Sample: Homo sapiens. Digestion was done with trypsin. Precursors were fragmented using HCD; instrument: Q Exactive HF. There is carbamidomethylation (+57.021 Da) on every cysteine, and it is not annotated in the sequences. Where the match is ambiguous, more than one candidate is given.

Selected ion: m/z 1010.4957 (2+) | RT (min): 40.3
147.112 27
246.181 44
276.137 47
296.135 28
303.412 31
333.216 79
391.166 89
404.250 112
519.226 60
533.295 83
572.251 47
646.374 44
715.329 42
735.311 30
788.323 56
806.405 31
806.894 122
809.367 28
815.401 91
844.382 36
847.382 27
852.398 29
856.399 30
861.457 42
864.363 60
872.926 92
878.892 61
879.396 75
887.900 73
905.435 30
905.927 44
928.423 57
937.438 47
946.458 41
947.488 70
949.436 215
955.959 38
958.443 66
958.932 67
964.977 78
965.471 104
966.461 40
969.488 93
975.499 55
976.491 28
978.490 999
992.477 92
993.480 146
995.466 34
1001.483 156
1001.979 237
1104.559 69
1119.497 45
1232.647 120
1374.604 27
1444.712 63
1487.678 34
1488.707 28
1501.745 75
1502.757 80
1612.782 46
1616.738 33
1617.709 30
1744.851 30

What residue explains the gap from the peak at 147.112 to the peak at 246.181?
Between the peaks lies a gap of 99.069, matching valine (V), for which the residue mass is 99.068.

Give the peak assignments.
- 147.112: y1
- 246.181: y2
- 333.216: y3
- 404.250: y4
- 533.295: y5
- 646.374: y6
- 861.457: y9
- 975.499: y10
- 1104.559: y11
- 1232.647: y12
- 1444.712: y14
- 1501.745: y15
- 815.401: y16 2+
- 1744.851: y17
- 872.926: y17 2+
- 276.137: b2
- 391.166: b3
- 519.226: b4
- 788.323: b7
- 1374.604: b13
- 1487.678: b14
- 1616.738: b15
- 844.382: b16 2+
- 887.900: b17 2+
- 937.438: b18 2+
- 1612.782: y16-NH3
- 806.405: y16-H2O 2+
- 806.894: y16-NH3 2+
- 878.892: b17-H2O 2+
- 879.396: b17-NH3 2+
- 928.423: b18-H2O 2+
- 978.490: precursor-CH4SO 2+
- 1001.483: precursor-H2O 2+
- 1001.979: precursor-NH3 2+
- 1502.757: y15 iso1

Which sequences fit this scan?
M[Oxidation]KDQGPDKENSGAIEASVK - secure, 99%

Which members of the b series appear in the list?
b2, b3, b4, b7, b13, b14, b15, b16, b17 and b18.